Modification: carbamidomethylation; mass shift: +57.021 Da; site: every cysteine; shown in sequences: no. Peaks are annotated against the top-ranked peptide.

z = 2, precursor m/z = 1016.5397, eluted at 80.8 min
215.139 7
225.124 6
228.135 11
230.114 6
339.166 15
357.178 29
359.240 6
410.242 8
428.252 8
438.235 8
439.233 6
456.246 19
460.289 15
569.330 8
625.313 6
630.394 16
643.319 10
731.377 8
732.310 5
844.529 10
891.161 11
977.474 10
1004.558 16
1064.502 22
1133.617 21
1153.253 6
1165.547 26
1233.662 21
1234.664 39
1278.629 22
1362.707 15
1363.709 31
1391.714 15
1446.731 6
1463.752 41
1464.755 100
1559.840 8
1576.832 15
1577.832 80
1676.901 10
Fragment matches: 1463.752 -> y13; 357.178 -> b3; 1233.662 -> y11; 456.246 -> b4; 630.394 -> y6; 1004.558 -> y9; 1362.707 -> y12; 1576.832 -> y14; 339.166 -> b3-H2O; 460.289 -> y4; 844.529 -> y8; 569.330 -> b5; 438.235 -> b4-H2O; 428.252 -> a4; 215.139 -> a2; 1446.731 -> y13-NH3; 225.124 -> b2-H2O; 359.240 -> y3
Plausible peptides:
- ELNVITETQCTLGLTALR [99%]
Modified residues: only the fixed ones | Calculated monoisotopic mass: 2031.0670 Da | Intensity explained: 36% | Protein: PHD finger protein 10 (PHF10, Q8WUB8) | Position in protein: 125-142 | Residues whose order the peaks leave open: E1-N3, T8-Q9, T11-L12, G13-L14, A16-R18
Likely also present: INTQWLLTSGTTEANAWK/2 at m/z 1017.52, with 228.135 -> b2; 643.319 -> b5; 977.474 -> y9; 1064.502 -> y10; 1165.547 -> y11; 1278.629 -> y12; 1391.714 -> y13

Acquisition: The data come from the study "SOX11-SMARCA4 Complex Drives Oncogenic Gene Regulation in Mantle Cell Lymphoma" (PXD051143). The sample originates from Homo sapiens. Experimental condition: strain: JVM2; material: nuclear protein extract; genotype: BioID2 only (control); treatment: doxycycline 0.1 ug/mL and biotin 50 uM; time: 24 h; extract: streptavidin pull-down of biotinylated proteins. Enzymatic digestion was performed using trypsin. How were the spectra acquired? On Orbitrap Fusion Lumos, using HCD.